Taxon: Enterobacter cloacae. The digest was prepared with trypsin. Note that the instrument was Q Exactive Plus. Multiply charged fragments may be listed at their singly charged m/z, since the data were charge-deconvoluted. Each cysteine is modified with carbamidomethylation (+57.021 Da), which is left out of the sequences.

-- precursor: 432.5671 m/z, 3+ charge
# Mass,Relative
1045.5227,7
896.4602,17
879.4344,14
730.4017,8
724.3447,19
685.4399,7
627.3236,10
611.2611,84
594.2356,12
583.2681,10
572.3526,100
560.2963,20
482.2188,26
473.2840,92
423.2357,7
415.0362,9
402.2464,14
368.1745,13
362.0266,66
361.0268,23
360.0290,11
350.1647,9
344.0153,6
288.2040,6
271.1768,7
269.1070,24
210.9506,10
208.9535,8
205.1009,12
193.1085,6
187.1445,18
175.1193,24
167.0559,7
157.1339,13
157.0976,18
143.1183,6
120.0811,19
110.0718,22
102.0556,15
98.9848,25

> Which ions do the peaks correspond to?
{"y1": 175.1193, "y2": 288.2040, "y3": 402.2464, "y4": 473.2840, "y5": 572.3526, "y6": 685.4399, "b2": 269.1070, "b3": 368.1745, "b4": 482.2188, "b5": 611.2611, "b6": 724.3447, "y2-NH3": 271.1768, "b3-H2O": 350.1647, "b5-NH3": 594.2356, "a5": 583.2681, "imm. E": 102.0556, "imm. H": 110.0718}

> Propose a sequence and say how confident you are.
{"HMVNELVANLR": "99%"}

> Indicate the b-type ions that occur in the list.
b2, b3, b4, b5 and b6.

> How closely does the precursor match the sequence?
theoretical_mz=432.5678; error=-1.6 ppm.

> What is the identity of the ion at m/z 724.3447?
It is b6 at m/z 724.3447: the first 6 residues (HMVNEL), charge 1+.